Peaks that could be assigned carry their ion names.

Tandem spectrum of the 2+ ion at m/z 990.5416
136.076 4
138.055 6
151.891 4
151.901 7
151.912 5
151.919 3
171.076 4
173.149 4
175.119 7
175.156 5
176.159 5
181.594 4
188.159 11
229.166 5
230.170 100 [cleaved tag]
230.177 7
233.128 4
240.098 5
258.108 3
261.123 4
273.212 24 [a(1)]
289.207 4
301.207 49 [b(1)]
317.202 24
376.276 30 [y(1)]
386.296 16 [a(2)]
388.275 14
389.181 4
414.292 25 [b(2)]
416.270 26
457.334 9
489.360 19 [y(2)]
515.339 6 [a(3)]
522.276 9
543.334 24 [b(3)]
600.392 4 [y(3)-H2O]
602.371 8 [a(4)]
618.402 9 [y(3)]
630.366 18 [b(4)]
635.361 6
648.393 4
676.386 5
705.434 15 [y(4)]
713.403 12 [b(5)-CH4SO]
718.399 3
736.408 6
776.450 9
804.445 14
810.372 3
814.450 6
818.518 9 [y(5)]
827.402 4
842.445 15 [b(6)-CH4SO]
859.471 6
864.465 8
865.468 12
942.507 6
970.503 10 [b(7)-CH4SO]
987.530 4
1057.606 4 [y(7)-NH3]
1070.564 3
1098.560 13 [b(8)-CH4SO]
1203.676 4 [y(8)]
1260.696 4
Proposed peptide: (+229.16)-AIESM(+15.99)EQQLSELK(+229.16), probability 99%
Chemical formula: C79[13C]8H148N18[15N]2O29S
Bond coverage: 10 of 12
Residues whose order the peaks leave open: E6-Q8

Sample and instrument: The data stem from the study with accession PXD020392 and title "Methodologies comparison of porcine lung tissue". Material from Sus scrofa domesticus was analysed. Cleavage enzyme: trypsin. MS instrument: Orbitrap Fusion Lumos | fragmentation: HCD.